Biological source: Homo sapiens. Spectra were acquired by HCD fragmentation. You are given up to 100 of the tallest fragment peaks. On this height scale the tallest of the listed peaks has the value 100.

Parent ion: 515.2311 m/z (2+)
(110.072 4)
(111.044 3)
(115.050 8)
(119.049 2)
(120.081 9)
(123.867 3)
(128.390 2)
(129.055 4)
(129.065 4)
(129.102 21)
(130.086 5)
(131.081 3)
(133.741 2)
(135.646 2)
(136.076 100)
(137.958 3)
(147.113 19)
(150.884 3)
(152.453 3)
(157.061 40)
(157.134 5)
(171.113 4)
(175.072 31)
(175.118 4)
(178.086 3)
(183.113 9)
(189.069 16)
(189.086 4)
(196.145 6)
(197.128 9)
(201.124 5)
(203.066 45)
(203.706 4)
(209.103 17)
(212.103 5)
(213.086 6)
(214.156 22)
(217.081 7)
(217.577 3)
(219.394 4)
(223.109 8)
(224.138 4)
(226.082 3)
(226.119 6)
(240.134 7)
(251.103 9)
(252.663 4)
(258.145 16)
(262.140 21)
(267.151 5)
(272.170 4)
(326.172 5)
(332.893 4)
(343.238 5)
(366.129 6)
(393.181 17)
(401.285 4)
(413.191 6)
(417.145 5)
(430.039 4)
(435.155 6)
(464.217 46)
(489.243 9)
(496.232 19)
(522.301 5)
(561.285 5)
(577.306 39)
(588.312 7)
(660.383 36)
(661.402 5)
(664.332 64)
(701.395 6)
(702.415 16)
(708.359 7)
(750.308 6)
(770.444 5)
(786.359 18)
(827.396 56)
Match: SDYSIAMDK
Estimated confidence: 99%
PTMs: none
Calculated monoisotopic mass: 1028.4485 Da
Error: -0.8 ppm
Share of listed intensity explained: 54%
Taxon: Homo sapiens
Observed mass: 1028.448 Da
Marked peaks:
y1-18: 129.102
y1-17: 130.086
Imm-Y: 136.076
y1: 147.113
a2: 175.072
internal SI-18: 183.113
internal SI: 201.124
b2: 203.066
internal YS-28: 223.109
internal YS: 251.103
y2: 262.140
b3: 366.129
y3: 393.181
b4-18: 435.155
y4: 464.217
y5: 577.306
y6: 664.332
b7-18: 750.308
y7: 827.396